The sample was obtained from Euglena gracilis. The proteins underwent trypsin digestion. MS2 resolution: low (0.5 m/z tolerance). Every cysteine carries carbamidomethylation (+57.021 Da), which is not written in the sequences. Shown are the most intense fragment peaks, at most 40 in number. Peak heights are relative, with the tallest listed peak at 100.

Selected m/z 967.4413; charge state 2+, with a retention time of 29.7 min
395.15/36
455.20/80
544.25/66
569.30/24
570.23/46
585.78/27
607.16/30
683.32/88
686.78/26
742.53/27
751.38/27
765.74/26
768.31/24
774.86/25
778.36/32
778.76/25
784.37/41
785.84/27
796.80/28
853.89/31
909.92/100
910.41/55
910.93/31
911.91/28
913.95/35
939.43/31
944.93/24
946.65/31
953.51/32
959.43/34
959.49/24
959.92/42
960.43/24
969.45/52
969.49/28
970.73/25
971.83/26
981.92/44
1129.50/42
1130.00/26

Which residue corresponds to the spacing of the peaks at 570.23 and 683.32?
The observed gap, 113.09, agrees with the residue mass of leucine or isoleucine (L/I), 113.08.

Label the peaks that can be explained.
  544.25 y4
  778.36 y6
  909.92 y14++
  455.20 b3
  570.23 b4
  683.32 b5
  784.37 b6
  959.43 precursor-NH3++

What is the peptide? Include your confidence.
DPK[+114.0429]DITNEEYASFYK
Chance of being right: 90%
Runners-up: DPKDITNEEYASFYK[+114.0429] (5%)
Same sequence; the site is what is uncertain.

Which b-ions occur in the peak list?
b3, b4, b5 and b6.

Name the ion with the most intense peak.
Peak at m/z 909.92, assigned y14++: the last 14 residues (PKDITNEEYASFYK), charge 2+.